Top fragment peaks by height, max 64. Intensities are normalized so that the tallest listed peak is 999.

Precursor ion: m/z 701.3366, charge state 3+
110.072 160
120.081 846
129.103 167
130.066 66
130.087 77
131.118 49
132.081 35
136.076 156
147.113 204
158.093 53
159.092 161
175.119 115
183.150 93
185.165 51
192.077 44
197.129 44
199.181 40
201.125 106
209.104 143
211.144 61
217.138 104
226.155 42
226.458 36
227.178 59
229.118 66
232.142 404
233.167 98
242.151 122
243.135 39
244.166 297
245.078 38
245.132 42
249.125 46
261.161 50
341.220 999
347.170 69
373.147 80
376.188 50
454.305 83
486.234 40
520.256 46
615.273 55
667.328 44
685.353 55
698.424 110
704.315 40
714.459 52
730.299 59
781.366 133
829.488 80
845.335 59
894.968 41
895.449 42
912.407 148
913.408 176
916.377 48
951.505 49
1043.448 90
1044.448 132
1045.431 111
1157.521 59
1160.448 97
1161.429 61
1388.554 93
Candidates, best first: {"WGELEDDAEDLDFLLPPK": "99%"}
Modifications: none
Chemical formula: C96H140N20O33
Calculated monoisotopic mass: 2100.9892 Da
Mass error: -0.6 ppm
Share of listed intensity explained: 59%
Bonds covered: 14 of 17
Neutral mass: 2100.988 Da
What each peak is: [(147.113, "y_1"), (244.166, "y_2"), (341.220, "y_3"), (454.305, "y_4"), (714.459, "y_6"), (829.488, "y_7"), (373.147, "b_3"), (486.234, "b_4"), (615.273, "b_5"), (730.299, "b_6"), (845.335, "b_7"), (916.377, "b_8"), (1045.431, "b_9"), (1160.448, "b_10"), (1388.554, "b_12"), (129.103, "y_1-H2O"), (130.087, "y_1-NH3"), (226.155, "y_2-H2O"), (183.150, "internal LP-CO"), (199.181, "internal LL-CO"), (201.125, "internal DL-CO"), (211.144, "internal LP"), (227.178, "internal LL"), (229.118, "internal DL"), (233.167, "internal FL-CO"), (243.135, "internal EL"), (245.078, "internal ED"), (261.161, "internal FL"), (376.188, "internal LDF"), (120.081, "imm(F)"), (159.092, "imm(W)")]

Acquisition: The proteins had been digested by trypsin. Fragmentation type: HCD.